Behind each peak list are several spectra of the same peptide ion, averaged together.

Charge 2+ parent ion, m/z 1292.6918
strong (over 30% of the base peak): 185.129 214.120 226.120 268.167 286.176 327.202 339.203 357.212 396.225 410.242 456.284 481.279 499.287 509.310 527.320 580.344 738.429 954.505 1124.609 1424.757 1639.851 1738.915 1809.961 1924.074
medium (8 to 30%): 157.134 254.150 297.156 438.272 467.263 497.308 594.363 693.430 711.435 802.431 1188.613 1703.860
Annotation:
802.431	y7
1188.613	y11
1703.860	y16
185.129	b2 +LA
286.176	b3 +T
357.212	b4 +A
456.284	b5 +V
527.320	b6 +A
711.435	b8 +AL
738.429	y7-CH4SO
954.505	y9-CH4SO
1124.609	y11-CH4SO
1424.757	y14-CH4SO
1639.851	y16-CH4SO
1738.915	y17-CH4SO
1809.961	y18-CH4SO
268.167	b3-H2O
339.203	b4-H2O
438.272	b5-H2O
509.310	b6-H2O
580.344	b7-H2O
693.430	b8-H2O
157.134	a2
214.120	internal NV
226.120	internal PQ
327.202	internal AALA
410.242	internal PQLA
481.279	internal PQLAA
Candidates:
1. LATAVAALAVSQSNVGITDRPQLAAM[Oxidation] (85%)
2. LATAVAALAVSQSNVGITDRP[Oxidation]QLAAM (5%)
Localization is not certain.
PTMs: oxidation on M26; Intensity explained: 87%; Organism: Escherichia coli

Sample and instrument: Species sampled: Escherichia coli. Fragmentation by HCD.